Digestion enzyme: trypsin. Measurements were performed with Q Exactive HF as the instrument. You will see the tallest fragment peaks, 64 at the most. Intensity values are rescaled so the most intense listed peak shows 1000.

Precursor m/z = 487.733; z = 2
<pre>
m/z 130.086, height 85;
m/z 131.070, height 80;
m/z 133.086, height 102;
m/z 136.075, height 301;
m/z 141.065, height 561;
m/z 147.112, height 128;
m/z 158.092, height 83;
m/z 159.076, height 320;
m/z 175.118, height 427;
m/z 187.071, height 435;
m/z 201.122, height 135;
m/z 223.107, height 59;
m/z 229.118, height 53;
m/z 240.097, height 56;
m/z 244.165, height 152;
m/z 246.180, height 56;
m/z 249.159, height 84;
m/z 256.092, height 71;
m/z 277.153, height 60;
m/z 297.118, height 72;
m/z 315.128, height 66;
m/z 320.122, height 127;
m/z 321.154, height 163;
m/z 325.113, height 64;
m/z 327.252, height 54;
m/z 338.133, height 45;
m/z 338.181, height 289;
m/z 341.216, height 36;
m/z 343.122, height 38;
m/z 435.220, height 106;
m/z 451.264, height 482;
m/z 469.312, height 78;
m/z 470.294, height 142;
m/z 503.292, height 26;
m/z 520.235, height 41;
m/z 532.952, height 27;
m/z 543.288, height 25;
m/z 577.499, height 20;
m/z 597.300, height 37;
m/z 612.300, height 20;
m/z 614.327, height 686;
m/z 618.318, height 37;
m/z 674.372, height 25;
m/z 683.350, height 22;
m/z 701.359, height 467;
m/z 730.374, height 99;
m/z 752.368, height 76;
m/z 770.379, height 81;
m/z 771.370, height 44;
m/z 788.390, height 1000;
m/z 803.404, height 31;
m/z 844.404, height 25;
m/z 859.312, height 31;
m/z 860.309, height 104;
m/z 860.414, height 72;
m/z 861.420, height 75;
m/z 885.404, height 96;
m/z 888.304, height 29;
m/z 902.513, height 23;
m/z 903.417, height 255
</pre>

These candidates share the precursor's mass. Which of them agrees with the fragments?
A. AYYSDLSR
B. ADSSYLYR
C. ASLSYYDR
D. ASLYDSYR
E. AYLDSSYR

Answer: B

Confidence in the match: 0.99
Ion assignments: 136.075 = immonium Y, 158.092 = y1-NH3, 159.076 = a2, 175.118 = y1, 187.071 = b2, 249.159 = int. YL-CO, 256.092 = b3-H2O, 277.153 = int. YL, 320.122 = int. SSY-H2O, 321.154 = y2-NH3, 338.133 = int. SSY, 338.181 = y2, 343.122 = b4-H2O, 451.264 = y3, 597.300 = y4-NH3, 614.327 = y4, 683.350 = y5-H2O, 701.359 = y5, 770.379 = y6-H2O, 771.370 = y6-NH3, 788.390 = y6, 885.404 = y7-H2O, 903.417 = y7